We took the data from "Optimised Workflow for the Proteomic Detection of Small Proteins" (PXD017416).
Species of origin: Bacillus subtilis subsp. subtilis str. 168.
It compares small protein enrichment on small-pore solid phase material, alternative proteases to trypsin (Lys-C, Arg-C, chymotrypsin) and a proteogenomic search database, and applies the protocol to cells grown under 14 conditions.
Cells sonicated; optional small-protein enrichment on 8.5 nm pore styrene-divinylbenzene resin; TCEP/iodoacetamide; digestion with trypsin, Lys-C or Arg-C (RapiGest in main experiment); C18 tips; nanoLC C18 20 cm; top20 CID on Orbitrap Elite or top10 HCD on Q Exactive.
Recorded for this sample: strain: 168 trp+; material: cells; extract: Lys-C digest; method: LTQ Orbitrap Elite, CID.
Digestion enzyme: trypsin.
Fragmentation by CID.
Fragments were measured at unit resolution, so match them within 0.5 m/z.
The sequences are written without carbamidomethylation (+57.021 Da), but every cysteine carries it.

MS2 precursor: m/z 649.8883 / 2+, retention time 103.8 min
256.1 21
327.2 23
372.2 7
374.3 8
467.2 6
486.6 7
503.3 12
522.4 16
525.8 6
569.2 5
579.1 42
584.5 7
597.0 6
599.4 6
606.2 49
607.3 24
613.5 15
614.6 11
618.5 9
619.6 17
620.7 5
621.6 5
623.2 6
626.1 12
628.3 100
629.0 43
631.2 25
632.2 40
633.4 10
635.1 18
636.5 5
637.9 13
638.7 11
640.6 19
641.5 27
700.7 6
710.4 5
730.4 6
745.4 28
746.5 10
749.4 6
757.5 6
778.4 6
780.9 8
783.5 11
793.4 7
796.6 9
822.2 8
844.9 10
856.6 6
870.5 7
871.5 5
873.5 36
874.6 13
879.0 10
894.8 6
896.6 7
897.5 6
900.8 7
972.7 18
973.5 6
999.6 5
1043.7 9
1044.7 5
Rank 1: (+43.01)-VLAVKLEELNK
Probability: 0.80
Runners-up: something else, probability 0.20
Peak annotations:
256.1 21 b2
327.2 23 b3
372.2 7 ?
374.3 8 y3
467.2 6 ?
486.6 7 ?
503.3 12 y4
522.4 16 y9^2+
525.8 6 ?
569.2 5 ?
579.1 42 y10^2+
584.5 7 ?
597.0 6 ?
599.4 6 ?
606.2 49 ?
607.3 24 ?
613.5 15 ?
614.6 11 ?
618.5 9 ?
619.6 17 ?
620.7 5 ?
621.6 5 ?
623.2 6 ?
626.1 12 ?
628.3 100 ?
629.0 43 ?
631.2 25 ?
632.2 40 y5
633.4 10 ?
635.1 18 ?
636.5 5 ?
637.9 13 ?
638.7 11 ?
640.6 19 ?
641.5 27 ?
700.7 6 ?
710.4 5 ?
730.4 6 ?
745.4 28 y6
746.5 10 y6 13C
749.4 6 ?
757.5 6 ?
778.4 6 b7-H2O
780.9 8 ?
783.5 11 ?
793.4 7 ?
796.6 9 b7
822.2 8 ?
844.9 10 ?
856.6 6 ?
870.5 7 ?
871.5 5 ?
873.5 36 y7
874.6 13 y7 13C
879.0 10 ?
894.8 6 ?
896.6 7 ?
897.5 6 ?
900.8 7 ?
972.7 18 y8
973.5 6 y8 13C
999.6 5 ?
1043.7 9 y9
1044.7 5 y9 13C